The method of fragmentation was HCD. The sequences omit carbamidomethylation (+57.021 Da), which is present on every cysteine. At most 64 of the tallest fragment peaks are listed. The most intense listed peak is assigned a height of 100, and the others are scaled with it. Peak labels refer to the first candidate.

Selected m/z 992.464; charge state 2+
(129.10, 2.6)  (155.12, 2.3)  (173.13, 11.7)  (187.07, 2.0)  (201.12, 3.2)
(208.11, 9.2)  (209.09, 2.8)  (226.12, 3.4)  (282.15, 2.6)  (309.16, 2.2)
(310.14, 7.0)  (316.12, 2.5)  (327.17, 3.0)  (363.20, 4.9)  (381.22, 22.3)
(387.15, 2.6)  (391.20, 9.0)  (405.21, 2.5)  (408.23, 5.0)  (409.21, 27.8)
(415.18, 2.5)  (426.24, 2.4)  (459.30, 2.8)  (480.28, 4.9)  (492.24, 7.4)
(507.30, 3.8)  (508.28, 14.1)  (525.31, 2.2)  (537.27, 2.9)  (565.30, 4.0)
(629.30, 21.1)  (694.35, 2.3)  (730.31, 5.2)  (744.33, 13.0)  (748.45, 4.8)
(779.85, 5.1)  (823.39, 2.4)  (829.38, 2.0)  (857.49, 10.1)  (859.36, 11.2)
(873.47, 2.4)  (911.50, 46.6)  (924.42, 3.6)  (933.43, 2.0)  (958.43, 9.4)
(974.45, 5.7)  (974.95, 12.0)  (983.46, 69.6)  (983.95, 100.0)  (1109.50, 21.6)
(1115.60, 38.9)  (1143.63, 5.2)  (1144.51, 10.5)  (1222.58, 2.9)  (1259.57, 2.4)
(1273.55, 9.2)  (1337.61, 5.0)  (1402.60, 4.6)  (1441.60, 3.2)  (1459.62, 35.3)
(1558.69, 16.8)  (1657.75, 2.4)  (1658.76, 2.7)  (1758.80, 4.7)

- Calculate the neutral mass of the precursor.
  (m/z − 1.00728) × 2 = 1982.913 Da.

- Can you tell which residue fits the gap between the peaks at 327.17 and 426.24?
  The observed gap, 99.07, agrees with the residue mass of valine (V), 99.07.

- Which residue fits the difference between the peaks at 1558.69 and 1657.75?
  A difference of 99.06 is observed; it matches valine (V), residue mass 99.07.

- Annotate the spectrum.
  983.95 precursor-NH3²⁺; 983.46 precursor-H2O²⁺; 1459.62 y12; 409.21 b4-NH3; 629.30 y5; 1558.69 y13; 508.28 b5-NH3; 744.33 y6; 173.13 int. TV-CO; 859.36 y7; 1144.51 y9; 958.43 y8; 208.11 b2-H2O; 1273.55 y10; 492.24 y4; 310.14 b3-NH3; 730.31 y12²⁺; 779.85 y13²⁺; 1337.61 b12-H2O; 408.23 b4-H2O; 1758.80 y15; 1402.60 y11; 565.30 b6-NH3; 507.30 b5-H2O; 924.42 b16-NH3²⁺; 226.12 b2; 201.12 int. TV; 1441.60 y12-H2O; 327.17 b3; 1222.58 b11-H2O; 209.09 b2-NH3; 1658.76 y14 13C; 316.12 int. GEE; 405.21 y3; 415.18 int. VGEE; 426.24 b4; 1657.75 y14; 823.39 b8-NH3; 694.35 b7-NH3; 525.31 b5; 309.16 b3-H2O; 187.07 int. GE; 829.38 y14²⁺

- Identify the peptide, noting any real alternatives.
  1) QPTVVGEEWVDDHSRET, probability 0.99

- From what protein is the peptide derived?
  Cornulin (CRNN, Q9UBG3), residues 434 to 450.